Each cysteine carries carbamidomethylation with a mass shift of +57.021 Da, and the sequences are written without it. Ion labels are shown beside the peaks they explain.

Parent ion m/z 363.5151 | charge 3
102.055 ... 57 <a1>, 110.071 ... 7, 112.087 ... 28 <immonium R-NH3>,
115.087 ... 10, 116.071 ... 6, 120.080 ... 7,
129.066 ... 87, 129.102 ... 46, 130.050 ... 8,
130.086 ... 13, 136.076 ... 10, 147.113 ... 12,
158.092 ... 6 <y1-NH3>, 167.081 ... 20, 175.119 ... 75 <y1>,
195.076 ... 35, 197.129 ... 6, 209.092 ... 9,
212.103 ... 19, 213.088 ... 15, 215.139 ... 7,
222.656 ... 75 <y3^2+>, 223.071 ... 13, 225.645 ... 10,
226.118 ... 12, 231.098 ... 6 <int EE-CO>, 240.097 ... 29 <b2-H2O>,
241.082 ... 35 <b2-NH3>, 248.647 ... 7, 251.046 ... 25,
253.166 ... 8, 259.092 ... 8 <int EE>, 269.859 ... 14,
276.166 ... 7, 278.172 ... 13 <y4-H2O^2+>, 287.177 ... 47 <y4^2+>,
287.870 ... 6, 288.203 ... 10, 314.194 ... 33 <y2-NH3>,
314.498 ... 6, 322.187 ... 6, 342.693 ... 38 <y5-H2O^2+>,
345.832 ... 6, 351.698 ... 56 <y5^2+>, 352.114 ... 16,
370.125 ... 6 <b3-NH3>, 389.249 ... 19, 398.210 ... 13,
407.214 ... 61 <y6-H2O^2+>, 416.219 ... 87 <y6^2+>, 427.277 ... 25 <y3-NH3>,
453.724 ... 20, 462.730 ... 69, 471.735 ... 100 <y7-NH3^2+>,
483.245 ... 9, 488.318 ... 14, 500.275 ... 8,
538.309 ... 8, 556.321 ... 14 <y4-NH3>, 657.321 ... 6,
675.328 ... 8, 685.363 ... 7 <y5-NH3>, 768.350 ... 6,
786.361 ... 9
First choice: EQEEELRR, probability 99%
Mods: none
Monoisotopic mass: 1087.5258 Da
Error: -2.1 ppm
Bonds covered: 5 of 7
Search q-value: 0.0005
From protein: Hepatoma-derived growth factor-related protein 2 (HDGFL2, Q7Z4V5)
Location: 334-341
Precursor neutral mass: 1087.523 Da

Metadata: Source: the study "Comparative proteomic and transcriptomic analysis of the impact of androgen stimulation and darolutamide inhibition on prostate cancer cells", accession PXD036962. Taxon: Homo sapiens. Experimental condition: strain: VCaP; material: prostate cancer cell line. The digestion used trypsin. Fragmentation: HCD; instrument: Q Exactive Plus.